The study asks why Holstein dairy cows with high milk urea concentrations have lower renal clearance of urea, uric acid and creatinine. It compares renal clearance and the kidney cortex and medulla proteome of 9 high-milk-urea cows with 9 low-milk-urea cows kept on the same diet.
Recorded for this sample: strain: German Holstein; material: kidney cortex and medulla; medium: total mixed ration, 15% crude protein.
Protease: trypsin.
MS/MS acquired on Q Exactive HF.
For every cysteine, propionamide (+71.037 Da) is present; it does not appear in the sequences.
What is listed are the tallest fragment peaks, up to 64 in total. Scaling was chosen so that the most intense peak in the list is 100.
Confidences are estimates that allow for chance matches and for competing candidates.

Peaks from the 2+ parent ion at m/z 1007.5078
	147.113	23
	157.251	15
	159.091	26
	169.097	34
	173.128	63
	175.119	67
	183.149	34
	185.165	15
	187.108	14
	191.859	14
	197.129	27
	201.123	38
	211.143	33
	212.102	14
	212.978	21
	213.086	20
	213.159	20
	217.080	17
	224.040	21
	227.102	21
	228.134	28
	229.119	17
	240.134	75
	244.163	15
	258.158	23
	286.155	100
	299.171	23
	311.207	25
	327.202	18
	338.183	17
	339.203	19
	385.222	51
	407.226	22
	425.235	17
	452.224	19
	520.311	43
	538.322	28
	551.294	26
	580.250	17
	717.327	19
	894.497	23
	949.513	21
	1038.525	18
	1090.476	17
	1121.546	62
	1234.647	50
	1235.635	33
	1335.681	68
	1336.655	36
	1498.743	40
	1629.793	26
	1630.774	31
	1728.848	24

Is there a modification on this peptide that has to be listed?
Negative.

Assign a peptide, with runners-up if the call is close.
#1 VWVMYTLDGGELVVNYR (secure, 99%)

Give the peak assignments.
{"imm W": 159.091, "y(1)": 175.119, "a(2)": 258.158, "b(2)": 286.155, "y(2)": 338.183, "b(3)": 385.222, "y(3)": 452.224, "y(4)": 551.294, "y(8)": 949.513, "y(10)": 1121.546, "y(11)": 1234.647, "y(12)": 1335.681, "y(13)": 1498.743, "y(14)": 1629.793, "y(15)": 1728.848}

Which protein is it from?
Galactose mutarotase (GALM, Q5EA79), residues 146 to 162.

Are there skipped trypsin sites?
None.

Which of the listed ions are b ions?
b2 and b3.

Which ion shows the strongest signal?
You are looking at b(2) at m/z 286.155, which corresponds to the first 2 residues (VW), charge 1+.